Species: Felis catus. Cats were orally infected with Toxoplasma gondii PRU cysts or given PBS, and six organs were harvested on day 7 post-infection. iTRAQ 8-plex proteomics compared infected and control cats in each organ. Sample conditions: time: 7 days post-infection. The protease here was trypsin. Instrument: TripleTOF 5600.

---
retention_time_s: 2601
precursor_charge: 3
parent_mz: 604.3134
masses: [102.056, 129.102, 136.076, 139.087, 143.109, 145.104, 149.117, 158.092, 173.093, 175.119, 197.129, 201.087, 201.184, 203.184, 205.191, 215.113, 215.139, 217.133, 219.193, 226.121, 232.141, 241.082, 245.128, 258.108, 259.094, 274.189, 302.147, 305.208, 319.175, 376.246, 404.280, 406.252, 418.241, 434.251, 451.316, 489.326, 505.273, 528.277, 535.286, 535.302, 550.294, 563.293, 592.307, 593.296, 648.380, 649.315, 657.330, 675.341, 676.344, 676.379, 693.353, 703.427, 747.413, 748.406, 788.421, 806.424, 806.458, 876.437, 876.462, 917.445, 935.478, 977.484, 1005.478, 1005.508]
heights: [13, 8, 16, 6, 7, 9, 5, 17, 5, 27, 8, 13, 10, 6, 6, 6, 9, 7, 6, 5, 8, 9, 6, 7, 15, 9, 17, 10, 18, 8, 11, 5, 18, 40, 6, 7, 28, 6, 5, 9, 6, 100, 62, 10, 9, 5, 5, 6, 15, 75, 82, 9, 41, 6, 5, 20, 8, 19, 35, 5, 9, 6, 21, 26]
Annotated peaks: 175.12 y1, 232.14 y2, 319.18 y3, 418.24 y4, 505.27 y5, 592.31 y6, 693.35 y7, 806.42 y8, 935.48 y9, 434.25 b1, 563.29 b2, 676.38 b3, 747.41 b4, 876.46 b5, 1005.51 b6, 158.09 y1-NH3, 215.11 y2-NH3, 302.15 y3-NH3, 675.34 y7-H2O, 788.42 y8-H2O, 406.25 a1, 535.30 a2, 648.38 a3, 173.09 int(AE-CO), 197.13 int(LT-H2O), 201.09 int(AE), 215.14 int(LT), 241.08 int(EE-H2O), 259.09 int(EE), 102.06 immonium E
Likeliest peptide: [iTRAQ8plex]-EELAEELTSSVSGR
Estimated confidence: 0.99
Modified residues: an iTRAQ 8-plex tag on the N-terminus | Chemical formula: C68[13C]7H127N20[15N]O30 | Theoretical neutral mass: 1809.9263 Da | Precursor error: -4.4 ppm | Explained intensity: 72% | Backbone bonds with an ion: 13 of 13 | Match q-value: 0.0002 | Precursor neutral mass: 1809.918 Da | Order not fixed by the main ion series: none